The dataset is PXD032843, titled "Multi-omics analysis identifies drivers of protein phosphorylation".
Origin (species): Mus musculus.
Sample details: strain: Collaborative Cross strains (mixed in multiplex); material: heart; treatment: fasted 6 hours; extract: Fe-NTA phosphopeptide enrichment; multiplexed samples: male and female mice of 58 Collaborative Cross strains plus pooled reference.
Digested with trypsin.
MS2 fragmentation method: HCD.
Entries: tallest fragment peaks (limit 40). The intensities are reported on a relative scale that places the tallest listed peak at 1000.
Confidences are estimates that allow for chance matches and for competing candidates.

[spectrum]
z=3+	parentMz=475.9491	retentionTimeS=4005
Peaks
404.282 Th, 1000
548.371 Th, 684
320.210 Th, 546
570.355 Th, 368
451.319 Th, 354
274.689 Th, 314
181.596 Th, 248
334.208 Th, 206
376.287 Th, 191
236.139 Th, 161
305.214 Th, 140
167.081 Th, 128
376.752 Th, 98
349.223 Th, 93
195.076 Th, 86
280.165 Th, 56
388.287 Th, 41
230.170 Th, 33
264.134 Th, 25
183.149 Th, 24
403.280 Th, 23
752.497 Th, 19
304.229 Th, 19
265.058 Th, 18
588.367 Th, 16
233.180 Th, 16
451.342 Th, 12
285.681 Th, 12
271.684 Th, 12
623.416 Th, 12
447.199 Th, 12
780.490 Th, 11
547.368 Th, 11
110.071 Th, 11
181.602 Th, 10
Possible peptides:
1) (+304.21)-VPS(+79.97)PLPK(+304.21) - 0.98
Mods: a TMTpro tag on the N-terminus, phosphorylation on S3 and a TMTpro tag on K7; Molecular formula: C51[13C]14H111N10[15N]4O18P; Theoretical neutral mass: 1424.8289 Da; Precursor mass error: -2.4 ppm; Share of listed intensity explained: 61%; Bond coverage: 3 of 6; Protein: Ubiquitin-associated domain-containing protein 1 (Ubac1, Q8VDI7); Position in protein: 96-102; Species: Mus musculus; Precursor neutral mass: 1424.825 Da; Residues whose order the peaks leave open: P2-L5
Fragment matches:
265.06 → int PS(+79.97)
274.69 → y2++
305.21 → whole tag
376.29 → a1
404.28 → b1
451.32 → y1
548.37 → y2
570.36 → b3-H3PO4
780.49 → b5-H3PO4